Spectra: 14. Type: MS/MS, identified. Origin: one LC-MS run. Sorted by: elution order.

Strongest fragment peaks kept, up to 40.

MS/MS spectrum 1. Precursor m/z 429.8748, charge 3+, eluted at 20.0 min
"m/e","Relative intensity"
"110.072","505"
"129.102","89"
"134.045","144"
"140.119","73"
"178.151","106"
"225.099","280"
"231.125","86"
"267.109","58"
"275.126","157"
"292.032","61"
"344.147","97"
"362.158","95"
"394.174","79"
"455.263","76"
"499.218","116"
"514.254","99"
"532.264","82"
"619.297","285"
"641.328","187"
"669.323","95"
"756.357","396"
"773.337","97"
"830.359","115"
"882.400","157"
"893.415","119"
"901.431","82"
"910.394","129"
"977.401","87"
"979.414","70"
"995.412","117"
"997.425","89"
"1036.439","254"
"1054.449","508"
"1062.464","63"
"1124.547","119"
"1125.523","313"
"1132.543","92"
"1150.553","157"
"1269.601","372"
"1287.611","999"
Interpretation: HEKHHSHRGY
Confidence: 99%
Assigned peaks: immonium H (110.072), b2 (267.109), HHS-H2O internal (344.147), HHS internal (362.158), HHSH internal (499.218), b4-H2O (514.254), b4 (532.264), y5 (619.297), a5 (641.328), b5 (669.323), b6 (756.357), b7 (893.415), y9-H2O (1132.543), y9 (1150.553), p (1287.611)

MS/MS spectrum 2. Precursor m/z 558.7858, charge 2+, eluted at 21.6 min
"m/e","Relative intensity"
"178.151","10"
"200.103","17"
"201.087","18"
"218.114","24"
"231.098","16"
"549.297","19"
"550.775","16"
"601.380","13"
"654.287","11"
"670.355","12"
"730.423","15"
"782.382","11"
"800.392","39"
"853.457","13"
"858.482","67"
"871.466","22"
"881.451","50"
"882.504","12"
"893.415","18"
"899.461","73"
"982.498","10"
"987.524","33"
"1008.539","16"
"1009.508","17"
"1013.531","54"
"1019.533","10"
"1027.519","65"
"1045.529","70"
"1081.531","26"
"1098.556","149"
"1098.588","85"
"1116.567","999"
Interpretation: EEQERKVQA
Confidence: 99%
Assigned peaks: y2-H2O (200.103), y2-NH3 (201.087), y2 (218.114), a2 (231.098), y5 (601.380), b5-H2O (654.287), y6 (730.423), b6-H2O (782.382), b6 (800.392), y7 (858.482), a7 (871.466), b7-H2O (881.451), b7 (899.461), y8 (987.524), b8-H2O (1009.508), b8 (1027.519), p (1116.567)

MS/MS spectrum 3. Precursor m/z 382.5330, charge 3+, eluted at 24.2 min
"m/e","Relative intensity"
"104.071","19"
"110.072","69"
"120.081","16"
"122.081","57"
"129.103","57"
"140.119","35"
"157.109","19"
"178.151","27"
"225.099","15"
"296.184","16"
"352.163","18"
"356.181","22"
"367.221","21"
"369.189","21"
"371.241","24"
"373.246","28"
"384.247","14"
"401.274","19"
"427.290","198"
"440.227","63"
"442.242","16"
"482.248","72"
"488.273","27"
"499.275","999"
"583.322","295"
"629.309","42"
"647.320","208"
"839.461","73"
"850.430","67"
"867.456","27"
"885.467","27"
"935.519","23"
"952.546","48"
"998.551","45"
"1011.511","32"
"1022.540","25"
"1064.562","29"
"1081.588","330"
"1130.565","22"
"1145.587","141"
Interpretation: RRADPDRLM[Oxidation]
Confidence: 99%
Assigned peaks: b2^2 (157.109), b2-NH3 (296.184), b6^2 (356.181), b3-NH3 (367.221), PDR internal (369.189), y3-CH4SO (371.241), b3 (384.247), RADP internal (440.227), b4-NH3 (482.248), b4 (499.275), y5-CH4SO (583.322), y5-H2O (629.309), y5 (647.320), a7 (839.461), b7-NH3 (850.430), b7 (867.456), p (1145.587)

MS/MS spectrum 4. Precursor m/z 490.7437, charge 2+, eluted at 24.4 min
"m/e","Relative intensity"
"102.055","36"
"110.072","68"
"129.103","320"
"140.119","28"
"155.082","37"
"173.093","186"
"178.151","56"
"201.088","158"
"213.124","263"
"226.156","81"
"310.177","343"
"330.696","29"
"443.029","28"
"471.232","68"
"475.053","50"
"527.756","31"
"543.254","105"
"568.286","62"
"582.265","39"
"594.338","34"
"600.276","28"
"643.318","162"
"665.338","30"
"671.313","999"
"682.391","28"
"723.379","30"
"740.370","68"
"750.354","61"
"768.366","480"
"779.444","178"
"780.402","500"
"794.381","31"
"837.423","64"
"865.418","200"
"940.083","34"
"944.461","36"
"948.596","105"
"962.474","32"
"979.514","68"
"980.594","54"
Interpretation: AEGERQPPP
Confidence: 99%
Assigned peaks: immonium E (102.055), a2 (173.093), b2 (201.088), y2 (213.124), y3 (310.177), GERQ internal (471.232), b5 (543.254), y5 (594.338), a6 (643.318), b6 (671.313), y6 (723.379), a7 (740.370), b7-H2O (750.354), b7 (768.366), y7 (780.402), a8 (837.423), b8 (865.418)

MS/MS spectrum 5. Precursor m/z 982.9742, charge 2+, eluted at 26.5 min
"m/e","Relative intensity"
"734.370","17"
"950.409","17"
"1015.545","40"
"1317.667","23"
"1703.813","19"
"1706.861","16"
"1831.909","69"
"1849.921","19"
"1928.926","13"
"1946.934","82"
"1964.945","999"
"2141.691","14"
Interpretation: [Acetyl]-SESSSKSSQPLASKQEKD
Confidence: 90%
Assigned peaks: y6 (734.370), b9 (950.409), y9 (1015.545), y12 (1317.667), b16 (1703.813), y16 (1706.861), b17 (1831.909), p (1964.945)

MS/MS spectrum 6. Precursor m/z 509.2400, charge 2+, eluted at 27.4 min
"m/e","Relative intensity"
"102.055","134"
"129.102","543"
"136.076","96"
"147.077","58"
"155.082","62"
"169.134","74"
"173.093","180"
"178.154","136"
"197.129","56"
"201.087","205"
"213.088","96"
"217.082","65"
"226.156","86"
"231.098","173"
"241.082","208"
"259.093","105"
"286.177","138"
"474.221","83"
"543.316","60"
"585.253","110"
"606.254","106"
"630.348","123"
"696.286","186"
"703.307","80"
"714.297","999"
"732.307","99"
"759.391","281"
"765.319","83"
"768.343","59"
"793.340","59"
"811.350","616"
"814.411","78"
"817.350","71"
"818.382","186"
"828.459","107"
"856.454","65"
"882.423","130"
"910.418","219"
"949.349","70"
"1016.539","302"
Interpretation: EEESKEPVA
Confidence: 99%
Assigned peaks: a1 (102.055), PV-CO internal (169.134), PV internal (197.129), ES internal (217.082), a2 (231.098), b2-H2O (241.082), b2 (259.093), y3 (286.177), EESK internal (474.221), y5 (543.316), b5-H2O (585.253), y6 (630.348), b6-H2O (714.297), b6 (732.307), y7 (759.391), b7-H2O (811.350), b8-H2O (910.418)

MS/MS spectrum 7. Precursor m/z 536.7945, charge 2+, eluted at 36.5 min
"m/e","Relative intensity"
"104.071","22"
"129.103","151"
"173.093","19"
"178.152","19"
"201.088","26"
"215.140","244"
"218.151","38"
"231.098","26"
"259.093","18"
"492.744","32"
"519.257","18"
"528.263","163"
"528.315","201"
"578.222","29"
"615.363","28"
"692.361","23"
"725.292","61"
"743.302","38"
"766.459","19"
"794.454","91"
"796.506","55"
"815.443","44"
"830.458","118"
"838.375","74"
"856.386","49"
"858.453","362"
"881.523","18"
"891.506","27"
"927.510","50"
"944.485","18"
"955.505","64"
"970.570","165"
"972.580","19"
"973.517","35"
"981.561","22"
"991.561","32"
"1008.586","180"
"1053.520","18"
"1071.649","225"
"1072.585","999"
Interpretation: M[Oxidation]EKRPSLPV
Confidence: 90%
Assigned peaks: y2 (215.140), b7-CH4SO (794.454), y7 (796.506), a7 (830.458), b7 (858.453), b8-CH4SO (891.506), a8 (927.510), b8 (955.505), p (1072.585)

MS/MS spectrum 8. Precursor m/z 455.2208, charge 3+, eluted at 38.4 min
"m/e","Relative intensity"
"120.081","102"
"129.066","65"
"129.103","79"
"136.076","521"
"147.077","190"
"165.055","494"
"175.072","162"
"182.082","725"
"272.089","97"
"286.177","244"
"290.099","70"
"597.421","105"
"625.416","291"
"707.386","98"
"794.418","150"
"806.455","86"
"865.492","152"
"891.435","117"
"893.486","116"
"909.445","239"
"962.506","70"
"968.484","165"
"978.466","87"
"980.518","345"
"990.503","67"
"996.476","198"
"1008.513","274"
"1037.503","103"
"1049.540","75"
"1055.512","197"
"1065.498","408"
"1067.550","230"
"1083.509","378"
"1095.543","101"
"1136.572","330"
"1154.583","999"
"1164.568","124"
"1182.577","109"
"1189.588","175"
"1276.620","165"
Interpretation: SSDSSKRTFSVY
Confidence: 99%
Assigned peaks: immonium F (120.081), immonium Y (136.076), a2 (147.077), b2 (175.072), y1 (182.082), b3-H2O (272.089), b3 (290.099), a9 (968.484), b9-H2O (978.466), b9 (996.476), a10 (1055.512), b10-H2O (1065.498), b10 (1083.509), a11 (1154.583), b11-H2O (1164.568), b11 (1182.577), y10 (1189.588), y11 (1276.620)

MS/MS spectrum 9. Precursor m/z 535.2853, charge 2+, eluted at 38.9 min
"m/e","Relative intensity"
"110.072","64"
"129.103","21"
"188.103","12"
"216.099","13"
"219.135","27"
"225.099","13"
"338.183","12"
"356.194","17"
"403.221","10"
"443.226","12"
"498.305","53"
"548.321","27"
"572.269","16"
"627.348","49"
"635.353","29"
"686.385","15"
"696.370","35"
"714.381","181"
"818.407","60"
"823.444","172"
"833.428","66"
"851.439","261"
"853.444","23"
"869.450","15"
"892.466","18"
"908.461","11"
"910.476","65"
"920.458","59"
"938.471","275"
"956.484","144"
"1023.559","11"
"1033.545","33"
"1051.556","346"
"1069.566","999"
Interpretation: RILDESHSI
Confidence: 99%
Assigned peaks: immonium H (110.072), y2 (219.135), y3-H2O (338.183), y3 (356.194), y4 (443.226), b4 (498.305), y5 (572.269), b5 (627.348), a6 (686.385), b6-H2O (696.370), b6 (714.381), a7 (823.444), b7-H2O (833.428), b7 (851.439), a8 (910.476), b8-H2O (920.458), b8 (938.471), p (1069.566)

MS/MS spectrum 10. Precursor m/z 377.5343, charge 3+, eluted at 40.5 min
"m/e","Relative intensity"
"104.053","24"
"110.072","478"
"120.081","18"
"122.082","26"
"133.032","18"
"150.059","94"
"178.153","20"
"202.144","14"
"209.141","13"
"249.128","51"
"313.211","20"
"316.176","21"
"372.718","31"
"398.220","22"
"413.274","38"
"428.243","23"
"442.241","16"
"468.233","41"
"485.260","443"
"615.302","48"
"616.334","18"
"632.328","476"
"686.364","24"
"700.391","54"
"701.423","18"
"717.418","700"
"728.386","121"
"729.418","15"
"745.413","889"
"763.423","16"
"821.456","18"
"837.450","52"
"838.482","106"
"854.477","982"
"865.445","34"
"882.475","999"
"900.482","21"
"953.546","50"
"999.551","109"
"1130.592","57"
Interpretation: RRGDFIHVM
Confidence: 99%
Assigned peaks: immonium M (104.053), immonium H (110.072), immonium F (120.081), y1 (150.059), y2 (249.128), b2 (313.211), FIH internal (398.220), b4-NH3 (468.233), b4 (485.260), b5-NH3 (615.302), b5 (632.328), a6 (717.418), b6-NH3 (728.386), b6 (745.413), a7 (854.477), b7-NH3 (865.445), b7 (882.475), p (1130.592)

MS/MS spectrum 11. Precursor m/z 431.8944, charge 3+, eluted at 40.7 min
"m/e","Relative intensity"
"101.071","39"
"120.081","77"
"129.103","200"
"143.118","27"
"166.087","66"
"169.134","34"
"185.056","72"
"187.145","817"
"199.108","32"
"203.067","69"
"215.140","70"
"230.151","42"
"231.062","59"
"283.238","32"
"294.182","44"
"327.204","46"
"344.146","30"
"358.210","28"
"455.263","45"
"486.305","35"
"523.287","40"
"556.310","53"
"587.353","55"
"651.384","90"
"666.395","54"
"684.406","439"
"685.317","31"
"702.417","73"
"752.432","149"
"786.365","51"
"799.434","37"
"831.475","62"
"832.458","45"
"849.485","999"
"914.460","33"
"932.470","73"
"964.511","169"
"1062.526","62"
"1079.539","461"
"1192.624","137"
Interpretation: TIDDPTKQTKF
Confidence: 99%
Assigned peaks: immonium Q (101.071), immonium F (120.081), y1 (166.087), a2 (187.145), PT internal (199.108), DD-CO internal (203.067), b2 (215.140), TK internal (230.151), DD internal (231.062), y2 (294.182), PTK internal (327.204), IDD internal (344.146), TKQ internal (358.210), PTKQ internal (455.263), KQTK internal (486.305), y4 (523.287), PTKQT internal (556.310), y5 (651.384), PTKQTK internal (684.406), y6 (752.432), y7-H2O (831.475), y7-NH3 (832.458), y7 (849.485), y8 (964.511), y9 (1079.539), y10 (1192.624)

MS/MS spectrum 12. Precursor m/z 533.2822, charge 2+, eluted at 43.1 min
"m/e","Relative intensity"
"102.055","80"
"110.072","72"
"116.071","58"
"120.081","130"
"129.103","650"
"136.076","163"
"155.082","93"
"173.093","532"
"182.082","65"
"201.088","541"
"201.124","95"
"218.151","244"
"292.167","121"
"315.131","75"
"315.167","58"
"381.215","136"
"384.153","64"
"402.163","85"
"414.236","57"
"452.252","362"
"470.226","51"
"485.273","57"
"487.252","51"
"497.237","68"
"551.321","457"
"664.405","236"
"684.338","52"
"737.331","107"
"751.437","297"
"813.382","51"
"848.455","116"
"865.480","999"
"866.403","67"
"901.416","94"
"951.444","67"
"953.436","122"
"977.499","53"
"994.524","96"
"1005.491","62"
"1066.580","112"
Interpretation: AENSLVAYKA
Confidence: 99%
Assigned peaks: immonium E (102.055), immonium Y (136.076), a2 (173.093), b2 (201.088), y2-NH3 (201.124), y2 (218.151), YK internal (292.167), b3 (315.131), NSL internal (315.167), y3 (381.215), b4-H2O (384.153), b4 (402.163), NSLV internal (414.236), y4 (452.252), b5-H2O (497.237), y5 (551.321), y6 (664.405), y7 (751.437), y8-NH3 (848.455), y8 (865.480), y9-NH3 (977.499), y9 (994.524)

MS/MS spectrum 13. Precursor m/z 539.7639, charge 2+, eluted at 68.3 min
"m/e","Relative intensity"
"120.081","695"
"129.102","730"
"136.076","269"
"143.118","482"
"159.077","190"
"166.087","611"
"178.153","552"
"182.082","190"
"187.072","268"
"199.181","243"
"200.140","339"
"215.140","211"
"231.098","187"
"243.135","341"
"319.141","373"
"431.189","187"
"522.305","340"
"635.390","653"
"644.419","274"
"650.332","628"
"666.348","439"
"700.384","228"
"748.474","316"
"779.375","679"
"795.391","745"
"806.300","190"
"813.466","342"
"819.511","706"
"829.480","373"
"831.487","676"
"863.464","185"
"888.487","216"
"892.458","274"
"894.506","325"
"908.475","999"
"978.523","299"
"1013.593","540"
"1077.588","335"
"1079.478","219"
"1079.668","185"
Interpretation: GEIEFAIHY
Confidence: 99%
Assigned peaks: immonium F (120.081), immonium Y (136.076), a2 (159.077), y1 (182.082), b2 (187.072), y2 (319.141), y5 (650.332), y6 (779.375), y7 (892.458)

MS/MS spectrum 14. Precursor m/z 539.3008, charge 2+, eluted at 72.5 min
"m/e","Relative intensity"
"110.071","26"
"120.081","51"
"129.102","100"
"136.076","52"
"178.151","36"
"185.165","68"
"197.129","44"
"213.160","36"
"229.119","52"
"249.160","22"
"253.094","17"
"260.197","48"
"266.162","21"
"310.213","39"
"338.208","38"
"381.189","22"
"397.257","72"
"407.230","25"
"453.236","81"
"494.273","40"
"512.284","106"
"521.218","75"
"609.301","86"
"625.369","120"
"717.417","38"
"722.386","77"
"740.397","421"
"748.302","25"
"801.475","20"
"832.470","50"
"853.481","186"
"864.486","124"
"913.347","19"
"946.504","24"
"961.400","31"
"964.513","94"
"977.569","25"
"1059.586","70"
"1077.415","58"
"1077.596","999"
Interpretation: [Gln->pyro-Glu]-QLIDLDHKL
Confidence: 99%
Assigned peaks: immonium H (110.071), a2 (197.129), y2 (260.197), a3 (310.213), b3 (338.208), DHK internal (381.189), y3 (397.257), b4 (453.236), y4-H2O (494.273), y4 (512.284), y5 (625.369), y6-H2O (722.386), y6 (740.397), y7 (853.481), b8 (946.504), p (1077.596)

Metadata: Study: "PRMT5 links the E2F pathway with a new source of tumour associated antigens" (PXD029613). The origin of the sample is Homo sapiens. The sample: strain: HCT116; material: colon cancer cells. Proteolytic digestion was not part of the sample preparation. Instrument used: Orbitrap Fusion Lumos.